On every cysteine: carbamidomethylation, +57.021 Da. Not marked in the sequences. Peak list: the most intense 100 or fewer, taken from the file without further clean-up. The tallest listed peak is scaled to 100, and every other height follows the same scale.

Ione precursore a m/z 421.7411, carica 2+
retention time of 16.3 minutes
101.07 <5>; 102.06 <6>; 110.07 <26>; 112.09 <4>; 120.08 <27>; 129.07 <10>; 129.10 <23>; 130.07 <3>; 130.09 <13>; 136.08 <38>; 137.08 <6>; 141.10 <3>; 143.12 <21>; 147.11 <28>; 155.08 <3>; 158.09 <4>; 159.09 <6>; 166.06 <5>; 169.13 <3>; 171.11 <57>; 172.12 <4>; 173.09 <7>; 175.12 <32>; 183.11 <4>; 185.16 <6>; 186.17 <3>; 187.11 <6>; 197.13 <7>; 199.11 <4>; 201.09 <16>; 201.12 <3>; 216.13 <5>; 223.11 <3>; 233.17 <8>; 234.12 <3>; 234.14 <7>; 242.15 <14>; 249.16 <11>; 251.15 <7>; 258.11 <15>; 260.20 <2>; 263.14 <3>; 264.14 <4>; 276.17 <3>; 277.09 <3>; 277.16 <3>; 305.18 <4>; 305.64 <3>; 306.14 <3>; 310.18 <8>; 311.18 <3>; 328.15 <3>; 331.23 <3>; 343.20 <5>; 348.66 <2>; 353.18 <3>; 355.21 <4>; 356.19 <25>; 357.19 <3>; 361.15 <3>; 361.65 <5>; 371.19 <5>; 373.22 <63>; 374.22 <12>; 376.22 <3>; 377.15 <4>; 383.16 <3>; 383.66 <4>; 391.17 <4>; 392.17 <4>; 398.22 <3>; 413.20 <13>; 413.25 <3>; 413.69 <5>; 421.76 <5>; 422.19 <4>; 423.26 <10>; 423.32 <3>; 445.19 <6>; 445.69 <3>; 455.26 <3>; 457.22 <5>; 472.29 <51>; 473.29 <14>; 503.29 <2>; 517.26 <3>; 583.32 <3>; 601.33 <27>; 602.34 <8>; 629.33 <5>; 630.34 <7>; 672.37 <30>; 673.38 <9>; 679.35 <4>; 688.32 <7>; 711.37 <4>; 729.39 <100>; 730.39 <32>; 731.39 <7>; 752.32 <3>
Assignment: LGAEVPTR
Reliability: 0.99
Elemental formula: C36H63N11O12
Mass error: +2.2 ppm
Explained intensity: 60%
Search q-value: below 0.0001
Protein: Uncharacterized protein (CHLRE_03g153700v5, A0A2K3DVV8)
Position in protein: 365-372
Measured neutral mass: 841.468 Da
Order taken from the database: none
Assignments:
101.07 int. GA-CO
102.06 imm E
112.09 imm R-NH3
129.07 int. GA
143.12 a2+
158.09 y1-NH3+
169.13 int. VP-CO
171.11 b2+
172.12 b2+ M+1
173.09 int. AE-CO
175.12 y1+
197.13 int. VP
199.11 int. PT
201.09 int. AE
242.15 b3+
258.11 int. GAE
276.17 y2+
343.20 a4+
353.18 b4-H2O+
355.21 y3-H2O+
356.19 y3-NH3+
371.19 b4+
373.22 y3+
374.22 y3+ M+1
455.26 y4-NH3+
472.29 y4+
473.29 y4+ M+1
583.32 y5-H2O+
601.33 y5+
602.34 y5+ M+1
672.37 y6+
673.38 y6+ M+1
711.37 y7-H2O+
729.39 y7+
730.39 y7+ M+1
731.39 y7+ M+2

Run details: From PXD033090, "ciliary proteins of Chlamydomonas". Source organism: Chlamydomonas reinhardtii. Recorded for this sample: strain: 21gr (CC-1690, mt+); genotype: wild type; material: cilia. Protein digestion was performed with trypsin. Instrument: Q Exactive HF (fragmentation by HCD).